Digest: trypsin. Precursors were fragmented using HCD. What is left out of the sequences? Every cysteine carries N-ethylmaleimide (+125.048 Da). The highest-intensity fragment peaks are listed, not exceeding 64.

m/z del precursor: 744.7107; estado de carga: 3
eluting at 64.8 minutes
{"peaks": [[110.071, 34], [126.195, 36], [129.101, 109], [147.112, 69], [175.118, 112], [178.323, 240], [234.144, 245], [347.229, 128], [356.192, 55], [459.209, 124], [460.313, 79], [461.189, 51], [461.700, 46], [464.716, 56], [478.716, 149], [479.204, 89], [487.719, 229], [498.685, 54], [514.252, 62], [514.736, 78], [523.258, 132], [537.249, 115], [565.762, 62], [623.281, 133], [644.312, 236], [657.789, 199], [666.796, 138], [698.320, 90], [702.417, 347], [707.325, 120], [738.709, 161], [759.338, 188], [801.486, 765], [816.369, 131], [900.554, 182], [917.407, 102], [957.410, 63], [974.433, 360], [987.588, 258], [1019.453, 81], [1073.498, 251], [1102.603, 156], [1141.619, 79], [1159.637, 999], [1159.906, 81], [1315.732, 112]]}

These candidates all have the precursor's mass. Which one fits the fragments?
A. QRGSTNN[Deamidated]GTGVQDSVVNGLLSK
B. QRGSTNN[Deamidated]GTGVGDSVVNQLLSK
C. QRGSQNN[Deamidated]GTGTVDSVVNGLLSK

B; QRGSTNN[Deamidated]GTGVGDSVVNQLLSK. The matched b and y ions number 15 for A, 23 for B and 4 for C.

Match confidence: fairly confident, 90%
Annotation: 129.101 y(1)-H2O; 147.112 y(1); 234.144 y(2); 347.229 y(3); 356.192 internal NQL; 459.209 b(9)++; 460.313 y(4); 478.716 b(10)-H2O++; 479.204 b(10)-NH3++; 487.719 b(10)++; 537.249 b(11)++; 565.762 b(12)++; 623.281 b(13)++; 644.312 b(6); 657.789 b(14)-H2O++; 666.796 b(14)++; 702.417 y(6); 707.325 b(15)-H2O++; 738.709 prec-H2O+++; 759.338 b(7); 801.486 y(7); 816.369 b(8); 900.554 y(8); 917.407 b(9); 957.410 b(10)-NH3; 974.433 b(10); 987.588 y(9); 1073.498 b(11); 1102.603 y(10); 1141.619 y(11)-H2O; 1159.637 y(11); 1315.732 y(13)